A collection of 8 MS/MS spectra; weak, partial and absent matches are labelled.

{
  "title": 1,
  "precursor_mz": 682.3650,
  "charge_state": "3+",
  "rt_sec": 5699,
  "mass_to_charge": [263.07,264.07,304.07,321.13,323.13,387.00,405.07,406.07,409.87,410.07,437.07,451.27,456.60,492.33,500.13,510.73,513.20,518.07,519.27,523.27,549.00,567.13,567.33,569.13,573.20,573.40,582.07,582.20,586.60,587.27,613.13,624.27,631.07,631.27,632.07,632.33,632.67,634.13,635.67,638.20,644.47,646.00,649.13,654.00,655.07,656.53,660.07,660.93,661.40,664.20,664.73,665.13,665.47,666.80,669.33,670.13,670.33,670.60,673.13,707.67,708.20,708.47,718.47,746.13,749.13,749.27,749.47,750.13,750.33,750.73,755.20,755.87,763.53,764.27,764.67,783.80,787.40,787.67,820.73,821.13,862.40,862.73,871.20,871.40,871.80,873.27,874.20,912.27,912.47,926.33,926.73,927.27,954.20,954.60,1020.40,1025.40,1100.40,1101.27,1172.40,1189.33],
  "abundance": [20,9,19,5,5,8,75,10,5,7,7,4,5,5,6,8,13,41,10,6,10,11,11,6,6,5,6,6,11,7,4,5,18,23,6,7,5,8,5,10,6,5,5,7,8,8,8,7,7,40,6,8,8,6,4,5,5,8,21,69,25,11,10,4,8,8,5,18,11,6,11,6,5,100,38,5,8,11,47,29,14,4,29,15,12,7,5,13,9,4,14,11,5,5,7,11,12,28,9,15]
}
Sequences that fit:
1. [TMTpro]-DLTDYLM[Oxidation]K[Glutaryl]ILTER: highly likely
Matched intensity: 45%
Backbone bonds with an ion: 9 of 12
Stretches of unproven order: D1-T3, E12-R13
Fragment annotation:
304.07,y(2)
405.07,y(3)
406.07,y(3) M+1
437.07,y(6)²⁺
500.13,y(4)-H2O
510.73,y(7)²⁺
513.20,b(6)²⁺
518.07,y(4)
567.13,y(8)²⁺
586.60,b(7)²⁺
631.27,y(5)
632.07,y(5) M+1
634.13,b(3)
707.67,b(8)²⁺
749.13,b(4)
755.20,b(9)-H2O²⁺
764.27,b(9)²⁺
820.73,b(10)²⁺
862.40,b(11)-H2O²⁺
871.20,b(11)²⁺
873.27,y(6)
874.20,y(6) M+1
912.27,b(5)
1020.40,y(7)
1025.40,b(6)
1172.40,b(7)

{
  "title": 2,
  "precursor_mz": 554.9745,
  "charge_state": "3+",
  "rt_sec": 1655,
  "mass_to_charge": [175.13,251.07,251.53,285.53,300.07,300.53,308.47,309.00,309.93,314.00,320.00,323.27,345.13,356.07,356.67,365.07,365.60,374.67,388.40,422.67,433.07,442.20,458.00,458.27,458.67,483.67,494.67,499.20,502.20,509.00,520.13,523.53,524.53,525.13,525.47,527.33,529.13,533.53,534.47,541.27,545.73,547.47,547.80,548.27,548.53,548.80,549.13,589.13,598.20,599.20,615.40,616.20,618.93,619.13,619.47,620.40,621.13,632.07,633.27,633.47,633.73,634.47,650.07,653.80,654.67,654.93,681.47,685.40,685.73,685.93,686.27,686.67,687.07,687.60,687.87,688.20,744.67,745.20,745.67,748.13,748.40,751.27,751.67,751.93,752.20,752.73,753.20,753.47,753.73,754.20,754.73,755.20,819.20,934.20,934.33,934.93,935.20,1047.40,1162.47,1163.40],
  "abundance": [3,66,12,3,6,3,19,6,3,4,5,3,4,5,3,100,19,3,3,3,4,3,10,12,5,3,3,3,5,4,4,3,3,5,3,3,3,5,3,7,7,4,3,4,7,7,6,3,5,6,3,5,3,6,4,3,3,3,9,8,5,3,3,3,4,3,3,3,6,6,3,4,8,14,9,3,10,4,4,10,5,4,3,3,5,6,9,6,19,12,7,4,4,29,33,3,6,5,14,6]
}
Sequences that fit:
1. [TMTpro]-QSVEADIN[Deamidated]GLRR: highly likely
Matched intensity: 40%
Backbone bonds with an ion: 9 of 11
Stretches of unproven order: G9-R11
Fragment annotation:
251.07,y(4)²⁺
308.47,y(5)²⁺
365.07,y(6)²⁺
433.07,b(1)
458.27,y(8)²⁺
520.13,b(2)
616.20,y(5)
619.13,b(3)
744.67,b(11)²⁺
748.13,b(4)
819.20,b(5)
934.33,b(6)
1047.40,b(7)
1162.47,b(8)
1163.40,b(8) M+1

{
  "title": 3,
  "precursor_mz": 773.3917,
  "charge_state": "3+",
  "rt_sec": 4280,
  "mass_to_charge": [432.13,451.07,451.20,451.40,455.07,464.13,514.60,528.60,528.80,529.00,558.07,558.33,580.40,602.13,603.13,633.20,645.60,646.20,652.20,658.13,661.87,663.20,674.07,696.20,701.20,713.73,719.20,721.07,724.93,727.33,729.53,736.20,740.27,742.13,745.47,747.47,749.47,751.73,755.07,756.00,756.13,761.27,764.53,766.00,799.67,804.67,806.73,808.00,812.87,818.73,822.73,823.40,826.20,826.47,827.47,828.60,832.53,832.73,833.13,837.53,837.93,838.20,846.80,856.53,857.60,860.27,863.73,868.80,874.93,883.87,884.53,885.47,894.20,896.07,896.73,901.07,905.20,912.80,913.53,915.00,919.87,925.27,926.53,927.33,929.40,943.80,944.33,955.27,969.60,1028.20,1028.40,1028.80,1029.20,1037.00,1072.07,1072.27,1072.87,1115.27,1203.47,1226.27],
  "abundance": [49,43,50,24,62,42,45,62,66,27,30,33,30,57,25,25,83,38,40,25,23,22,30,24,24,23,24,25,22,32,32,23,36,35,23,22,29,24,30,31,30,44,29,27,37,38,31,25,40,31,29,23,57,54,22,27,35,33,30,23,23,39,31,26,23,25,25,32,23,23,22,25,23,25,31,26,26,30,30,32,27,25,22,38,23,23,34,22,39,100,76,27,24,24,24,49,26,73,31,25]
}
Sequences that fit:
1. [TMTpro]-GFAFVTFESPADAK[Glutaryl]DAAR: highly likely
Matched intensity: 24%
Backbone bonds with an ion: 11 of 17
Stretches of unproven order: G1-F2, A3-F4, F7-E8, P10-A11, D12-A13, D15-A16
Fragment annotation:
432.13,y(4)
514.60,y(9)²⁺
558.33,y(10)²⁺
645.60,b(9)²⁺
674.07,y(5)
696.20,y(12)²⁺
727.33,b(4)
822.73,b(13)²⁺
826.20,b(5)
860.27,y(7)
905.20,y(16)²⁺
927.33,b(6)
944.33,b(14)²⁺
1028.20,y(9)
1037.00,b(16)²⁺
1072.27,b(17)²⁺
1115.27,y(10)
1203.47,b(8)

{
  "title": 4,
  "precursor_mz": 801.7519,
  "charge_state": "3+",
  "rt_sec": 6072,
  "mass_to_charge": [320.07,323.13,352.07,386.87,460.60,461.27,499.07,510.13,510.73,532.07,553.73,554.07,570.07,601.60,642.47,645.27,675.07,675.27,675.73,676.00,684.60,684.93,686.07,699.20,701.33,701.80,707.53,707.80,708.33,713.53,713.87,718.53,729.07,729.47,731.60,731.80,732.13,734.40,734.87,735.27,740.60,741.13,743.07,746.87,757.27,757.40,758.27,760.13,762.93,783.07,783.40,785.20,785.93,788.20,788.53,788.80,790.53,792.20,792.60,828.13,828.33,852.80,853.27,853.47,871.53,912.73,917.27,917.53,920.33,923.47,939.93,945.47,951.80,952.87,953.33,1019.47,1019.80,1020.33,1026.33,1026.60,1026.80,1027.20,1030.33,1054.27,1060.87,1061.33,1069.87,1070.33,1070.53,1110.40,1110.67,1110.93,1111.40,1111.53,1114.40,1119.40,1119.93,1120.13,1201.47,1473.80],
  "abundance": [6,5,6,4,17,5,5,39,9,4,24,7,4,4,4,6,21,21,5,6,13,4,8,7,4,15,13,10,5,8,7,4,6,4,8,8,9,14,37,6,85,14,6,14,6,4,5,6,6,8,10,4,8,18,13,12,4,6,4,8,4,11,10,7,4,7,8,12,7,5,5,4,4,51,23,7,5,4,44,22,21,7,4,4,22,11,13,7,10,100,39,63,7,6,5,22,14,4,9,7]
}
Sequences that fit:
1. [TMTpro]-NLPQYVSNELLEEAFSVF: highly likely
Matched intensity: 27%
Backbone bonds with an ion: 11 of 17
Specificity: one end was not made by the enzyme
Stretches of unproven order: N1-Q4, Y5-V6, S7-E9
Fragment annotation:
352.07,y(3)
675.27,b(9)²⁺
699.20,y(6)
732.13,b(10)²⁺
757.40,b(4)
788.53,b(11)²⁺
828.33,y(7)
852.80,b(12)²⁺
917.53,b(13)²⁺
923.47,y(8)-H2O
952.87,b(14)²⁺
1019.47,b(6)
1026.33,b(15)²⁺
1061.33,b(16)-H2O²⁺
1069.87,b(16)²⁺
1110.40,b(17)-H2O²⁺
1119.40,b(17)²⁺

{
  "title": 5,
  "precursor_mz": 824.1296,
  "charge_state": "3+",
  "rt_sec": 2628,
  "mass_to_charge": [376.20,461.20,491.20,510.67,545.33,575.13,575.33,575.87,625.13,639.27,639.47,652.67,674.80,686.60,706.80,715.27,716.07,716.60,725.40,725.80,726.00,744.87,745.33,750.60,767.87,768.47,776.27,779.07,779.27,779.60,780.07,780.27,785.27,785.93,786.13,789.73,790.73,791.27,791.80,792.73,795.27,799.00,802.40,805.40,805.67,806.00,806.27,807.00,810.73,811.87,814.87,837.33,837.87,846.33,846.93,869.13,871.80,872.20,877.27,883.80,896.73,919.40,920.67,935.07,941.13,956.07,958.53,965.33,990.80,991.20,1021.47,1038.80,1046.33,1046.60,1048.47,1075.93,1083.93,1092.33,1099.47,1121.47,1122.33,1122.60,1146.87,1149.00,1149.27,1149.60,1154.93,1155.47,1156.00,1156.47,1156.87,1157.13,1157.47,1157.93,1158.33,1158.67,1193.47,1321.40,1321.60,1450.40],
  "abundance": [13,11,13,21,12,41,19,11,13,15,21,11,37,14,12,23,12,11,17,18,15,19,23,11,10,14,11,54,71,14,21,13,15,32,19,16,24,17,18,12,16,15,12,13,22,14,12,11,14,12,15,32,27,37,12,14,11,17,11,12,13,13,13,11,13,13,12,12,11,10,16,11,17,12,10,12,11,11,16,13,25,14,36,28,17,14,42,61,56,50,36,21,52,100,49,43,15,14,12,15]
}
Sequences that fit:
1. [TMTpro]-AIK[TMTpro]VEQATK[Glutaryl]PSFESGR: highly likely
Matched intensity: 18%
Backbone bonds with an ion: 7 of 15
Stretches of unproven order: I2-V4, P10-R16
Fragment annotation:
376.20,b(1)
461.20,a(2) or b(3)²⁺
575.13,b(5)²⁺
639.47,b(6)²⁺
674.80,b(7)²⁺
725.40,b(8)²⁺
779.27,y(7)
837.33,b(9)-H2O²⁺
846.33,b(9)²⁺
1021.47,y(8)
1122.33,y(9)
1149.60,b(5)
1193.47,y(10)
1321.40,y(11)
1450.40,y(12)

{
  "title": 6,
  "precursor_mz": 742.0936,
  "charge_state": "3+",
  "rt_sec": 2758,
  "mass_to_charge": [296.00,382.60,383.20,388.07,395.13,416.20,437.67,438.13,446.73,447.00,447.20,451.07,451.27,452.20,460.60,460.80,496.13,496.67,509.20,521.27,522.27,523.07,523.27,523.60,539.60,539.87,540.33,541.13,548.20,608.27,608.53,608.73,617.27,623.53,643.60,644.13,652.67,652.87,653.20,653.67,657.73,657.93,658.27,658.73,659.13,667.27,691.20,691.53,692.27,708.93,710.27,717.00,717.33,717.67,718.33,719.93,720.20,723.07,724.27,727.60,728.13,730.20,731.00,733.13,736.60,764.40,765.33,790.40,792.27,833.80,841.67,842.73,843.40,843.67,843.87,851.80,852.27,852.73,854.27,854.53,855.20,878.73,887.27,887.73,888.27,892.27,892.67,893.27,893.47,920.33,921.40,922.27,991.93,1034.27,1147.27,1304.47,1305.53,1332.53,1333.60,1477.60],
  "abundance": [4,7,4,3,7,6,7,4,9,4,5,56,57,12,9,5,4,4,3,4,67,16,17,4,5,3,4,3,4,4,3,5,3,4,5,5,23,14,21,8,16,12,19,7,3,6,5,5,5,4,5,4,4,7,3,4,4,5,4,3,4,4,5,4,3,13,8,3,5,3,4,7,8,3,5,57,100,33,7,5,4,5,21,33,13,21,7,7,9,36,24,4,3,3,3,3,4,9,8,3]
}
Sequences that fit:
1. [TMTpro]-SVSLTGAPESVQK[Glutaryl]AK[TMTpro]: highly likely
Matched intensity: 44%
Backbone bonds with an ion: 7 of 14
Stretches of unproven order: S1-L4, G6-A7, P8-V11
Fragment annotation:
446.73,y(4)²⁺
451.27,y(1)
452.20,y(1) M+1
460.60,b(7)²⁺
522.27,y(2)
652.67,y(8)²⁺
657.73,b(11)-H2O²⁺
691.20,b(4)
764.40,y(3)
765.33,y(3) M+1
792.27,b(5)
843.40,b(13)-NH3²⁺ or b(13)-H2O²⁺
852.27,b(13)²⁺
887.73,b(14)²⁺
892.27,y(4)
920.33,b(7)
921.40,b(7) M+1
1304.47,y(8)
1332.53,b(11)
1333.60,b(11) M+1

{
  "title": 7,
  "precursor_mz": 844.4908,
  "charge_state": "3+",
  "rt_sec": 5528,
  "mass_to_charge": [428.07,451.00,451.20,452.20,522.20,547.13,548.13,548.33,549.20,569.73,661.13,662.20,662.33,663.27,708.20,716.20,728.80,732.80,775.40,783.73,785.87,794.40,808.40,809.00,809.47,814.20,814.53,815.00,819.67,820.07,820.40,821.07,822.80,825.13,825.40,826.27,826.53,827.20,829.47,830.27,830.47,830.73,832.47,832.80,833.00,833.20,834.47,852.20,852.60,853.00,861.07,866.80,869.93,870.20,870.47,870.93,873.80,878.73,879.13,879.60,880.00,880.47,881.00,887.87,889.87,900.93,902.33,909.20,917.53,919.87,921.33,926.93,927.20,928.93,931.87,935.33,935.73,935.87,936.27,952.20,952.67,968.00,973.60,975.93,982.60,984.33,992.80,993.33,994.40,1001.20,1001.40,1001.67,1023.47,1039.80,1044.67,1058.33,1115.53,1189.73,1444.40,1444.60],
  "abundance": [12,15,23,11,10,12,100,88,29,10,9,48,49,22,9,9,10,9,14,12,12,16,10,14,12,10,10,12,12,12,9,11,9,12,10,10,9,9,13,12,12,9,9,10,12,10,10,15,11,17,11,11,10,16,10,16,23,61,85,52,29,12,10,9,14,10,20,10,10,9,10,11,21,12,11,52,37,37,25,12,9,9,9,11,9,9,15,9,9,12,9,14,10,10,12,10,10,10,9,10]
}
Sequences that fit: none found

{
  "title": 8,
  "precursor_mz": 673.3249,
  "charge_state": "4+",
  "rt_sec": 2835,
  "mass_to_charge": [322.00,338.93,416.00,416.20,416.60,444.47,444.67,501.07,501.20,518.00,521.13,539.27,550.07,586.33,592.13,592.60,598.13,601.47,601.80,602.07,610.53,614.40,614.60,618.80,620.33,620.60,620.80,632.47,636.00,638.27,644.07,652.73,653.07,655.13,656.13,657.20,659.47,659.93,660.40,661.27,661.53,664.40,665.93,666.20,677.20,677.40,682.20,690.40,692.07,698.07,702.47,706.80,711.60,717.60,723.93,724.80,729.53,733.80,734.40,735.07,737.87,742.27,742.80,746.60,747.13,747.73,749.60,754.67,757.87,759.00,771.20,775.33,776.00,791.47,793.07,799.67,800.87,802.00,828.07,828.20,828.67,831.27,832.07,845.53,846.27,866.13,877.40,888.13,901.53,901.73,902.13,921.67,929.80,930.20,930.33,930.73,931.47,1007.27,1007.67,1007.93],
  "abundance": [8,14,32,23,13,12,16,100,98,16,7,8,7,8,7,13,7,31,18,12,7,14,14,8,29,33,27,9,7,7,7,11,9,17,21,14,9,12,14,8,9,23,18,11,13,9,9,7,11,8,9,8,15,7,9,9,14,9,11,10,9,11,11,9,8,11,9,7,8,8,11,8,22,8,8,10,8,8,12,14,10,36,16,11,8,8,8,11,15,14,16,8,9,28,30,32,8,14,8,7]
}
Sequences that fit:
1. [TMTpro]-GGNFGFGDSR[Methyl]GGGGNFGPGPGSNFR: more likely than not
2. [TMTpro]-GGNFGFGD[Methyl]SRGGGGNFGPGPGSNFR: less likely
The site of the modification is ambiguous.
Fragment annotation (top candidate):
322.00,y(2)
632.47,y(13)²⁺
677.20,y(6)
734.40,y(7)
828.67,b(15)²⁺
831.27,y(8)
832.07,y(8) M+1
902.13,b(16)²⁺
930.73,b(17)²⁺
1007.67,b(19)²⁺

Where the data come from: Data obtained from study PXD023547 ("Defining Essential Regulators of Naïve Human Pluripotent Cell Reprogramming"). Species of origin: Homo sapiens. The sample: material: pluripotent stem cell chromatin; extract: anti-PCGF3+5 chromatin immunoprecipitation (RIME). Protease for the digest: trypsin. Instrument: Orbitrap Fusion Lumos; fragmentation: CID. MS2 resolution: low (0.5 m/z tolerance).